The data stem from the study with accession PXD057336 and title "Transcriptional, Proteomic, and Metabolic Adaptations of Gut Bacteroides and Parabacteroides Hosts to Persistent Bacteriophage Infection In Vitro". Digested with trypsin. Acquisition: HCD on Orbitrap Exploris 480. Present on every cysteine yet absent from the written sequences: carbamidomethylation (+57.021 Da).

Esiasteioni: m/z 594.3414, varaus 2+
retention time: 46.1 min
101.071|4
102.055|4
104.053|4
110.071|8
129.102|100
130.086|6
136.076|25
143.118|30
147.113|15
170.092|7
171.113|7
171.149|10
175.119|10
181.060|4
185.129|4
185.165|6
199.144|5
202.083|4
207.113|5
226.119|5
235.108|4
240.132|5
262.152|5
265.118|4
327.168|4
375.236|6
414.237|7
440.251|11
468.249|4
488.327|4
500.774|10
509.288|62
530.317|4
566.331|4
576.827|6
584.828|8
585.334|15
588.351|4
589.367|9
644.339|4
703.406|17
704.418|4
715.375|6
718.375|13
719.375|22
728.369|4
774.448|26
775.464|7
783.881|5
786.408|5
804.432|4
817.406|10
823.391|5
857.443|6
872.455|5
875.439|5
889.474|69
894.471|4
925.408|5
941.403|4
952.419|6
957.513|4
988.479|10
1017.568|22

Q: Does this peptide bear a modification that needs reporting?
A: None to report.

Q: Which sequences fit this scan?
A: GIKDANTILSR (prob. 99%)

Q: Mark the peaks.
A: 143.118 -> a2 | 171.113 -> b2 | 175.119 -> y1 | 262.152 -> y2 | 375.236 -> y3 | 414.237 -> b4 | 468.249 -> b5-NH3 | 500.774 -> y9-NH3++ | 509.288 -> y9++ | 585.334 -> precursor-H2O++ | 589.367 -> y5 | 703.406 -> y6 | 774.448 -> y7 | 872.455 -> y8-NH3 | 889.474 -> y8 | 1017.568 -> y9

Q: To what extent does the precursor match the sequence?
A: m/z (calc) = 594.3408; error = +1.1 ppm.